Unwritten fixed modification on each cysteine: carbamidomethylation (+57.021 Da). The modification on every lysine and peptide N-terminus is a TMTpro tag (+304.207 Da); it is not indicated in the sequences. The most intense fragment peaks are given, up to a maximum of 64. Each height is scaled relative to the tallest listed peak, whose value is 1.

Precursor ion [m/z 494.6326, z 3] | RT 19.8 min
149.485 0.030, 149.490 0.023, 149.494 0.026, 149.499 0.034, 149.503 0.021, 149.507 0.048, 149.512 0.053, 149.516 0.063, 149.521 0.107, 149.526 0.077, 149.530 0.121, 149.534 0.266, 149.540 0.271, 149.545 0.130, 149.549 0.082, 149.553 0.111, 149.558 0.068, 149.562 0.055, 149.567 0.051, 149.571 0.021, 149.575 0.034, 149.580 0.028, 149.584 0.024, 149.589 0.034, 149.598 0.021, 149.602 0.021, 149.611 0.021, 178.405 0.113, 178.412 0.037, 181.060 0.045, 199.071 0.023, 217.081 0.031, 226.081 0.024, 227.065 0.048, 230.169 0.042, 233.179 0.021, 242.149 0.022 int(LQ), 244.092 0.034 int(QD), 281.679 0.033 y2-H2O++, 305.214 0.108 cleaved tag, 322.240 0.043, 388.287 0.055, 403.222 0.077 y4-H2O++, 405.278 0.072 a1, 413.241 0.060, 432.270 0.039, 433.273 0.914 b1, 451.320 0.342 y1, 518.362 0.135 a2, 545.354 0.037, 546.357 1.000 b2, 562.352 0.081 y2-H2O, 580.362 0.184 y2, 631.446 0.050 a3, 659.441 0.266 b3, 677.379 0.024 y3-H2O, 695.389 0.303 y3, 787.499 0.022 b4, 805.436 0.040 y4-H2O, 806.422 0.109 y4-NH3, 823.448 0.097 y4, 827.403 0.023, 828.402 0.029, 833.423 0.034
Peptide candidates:
1. QLLQDEK [very high]
Mods: only the fixed ones | Calculated mass: 1480.8746 Da | Mass error: +0.9 ppm | Intensity explained: 61% | Bond coverage: 6 of 6 | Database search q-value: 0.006 | From protein: Tax1-binding protein 1 (TAX1BP1, Q86VP1) | Location: 543-549 | Protein's organism: Homo sapiens | Observed mass: 1480.876 Da

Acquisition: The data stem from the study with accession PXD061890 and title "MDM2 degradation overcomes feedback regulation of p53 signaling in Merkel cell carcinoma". The biological source of the sample is Homo sapiens. The proteins had been digested by trypsin. The spectra come from Orbitrap Fusion Lumos, and fragmentation was by HCD.